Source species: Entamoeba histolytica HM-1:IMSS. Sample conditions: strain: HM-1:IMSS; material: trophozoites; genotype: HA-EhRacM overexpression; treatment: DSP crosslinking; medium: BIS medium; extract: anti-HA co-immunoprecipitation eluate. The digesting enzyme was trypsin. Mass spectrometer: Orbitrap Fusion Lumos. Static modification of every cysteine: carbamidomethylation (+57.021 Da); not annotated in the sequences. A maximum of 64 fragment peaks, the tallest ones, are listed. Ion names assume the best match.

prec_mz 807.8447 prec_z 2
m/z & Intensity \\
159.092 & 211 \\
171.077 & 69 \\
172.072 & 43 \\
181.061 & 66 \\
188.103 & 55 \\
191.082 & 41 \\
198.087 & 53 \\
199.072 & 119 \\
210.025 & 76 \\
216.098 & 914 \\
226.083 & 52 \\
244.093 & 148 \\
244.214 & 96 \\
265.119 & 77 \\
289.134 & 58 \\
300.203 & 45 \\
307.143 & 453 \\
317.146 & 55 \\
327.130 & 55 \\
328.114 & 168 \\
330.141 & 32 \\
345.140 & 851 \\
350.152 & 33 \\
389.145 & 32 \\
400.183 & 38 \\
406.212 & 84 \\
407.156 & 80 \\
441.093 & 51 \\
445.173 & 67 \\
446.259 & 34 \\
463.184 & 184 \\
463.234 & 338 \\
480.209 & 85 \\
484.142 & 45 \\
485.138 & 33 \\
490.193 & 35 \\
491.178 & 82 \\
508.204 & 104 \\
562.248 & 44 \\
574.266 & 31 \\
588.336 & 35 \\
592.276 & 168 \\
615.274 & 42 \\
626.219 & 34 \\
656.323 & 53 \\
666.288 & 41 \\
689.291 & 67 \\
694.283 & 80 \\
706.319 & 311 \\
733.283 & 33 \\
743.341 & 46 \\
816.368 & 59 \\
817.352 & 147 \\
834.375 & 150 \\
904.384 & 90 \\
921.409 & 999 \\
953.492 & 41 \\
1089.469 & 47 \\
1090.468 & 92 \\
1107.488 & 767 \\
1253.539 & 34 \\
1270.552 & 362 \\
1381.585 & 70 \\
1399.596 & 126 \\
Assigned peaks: 159.09 = imm(W), 188.10 = a2, 198.09 = b2-H2O, 199.07 = b2-NH3, 216.10 = b2, 226.08 = int. NE-H2O, 244.09 = int. NE, 289.13 = y2-H2O, 307.14 = y2, 317.15 = a3, 327.13 = b3-H2O, 328.11 = b3-NH3, 330.14 = int. SQN, 345.14 = b3, 350.15 = int. YW, 389.15 = int. NEY-H2O, 400.18 = int. NEGV, 406.21 = y3, 407.16 = int. NEY, 463.23 = y4, 480.21 = a4, 490.19 = b4-H2O, 491.18 = b4-NH3, 508.20 = b4, 574.27 = y5-H2O, 592.28 = y5, 666.29 = a5, 689.29 = y6-NH3, 694.28 = b5, 706.32 = y6, 816.37 = y7-H2O, 817.35 = y7-NH3, 834.38 = y7, 904.38 = y8-NH3, 921.41 = y8, 1089.47 = y9-H2O, 1090.47 = y9-NH3, 1107.49 = y9, 1270.55 = y10, 1381.59 = y11-H2O, 1399.60 = y11
Best match: TNEYWSQNEGVCK
Chance of being right: 99%
Other contenders: none close
Modifications: only the fixed ones | Chemical formula: C68H99N19O25S | Calculated mass: 1613.6780 Da | Matched intensity: 86% | Cleavages seen: 10 of 12 | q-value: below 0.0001 | Taxon: Entamoeba histolytica | Observed mass: 1613.675 Da | Order not fixed by the main ion series: T1-N2, C12-K13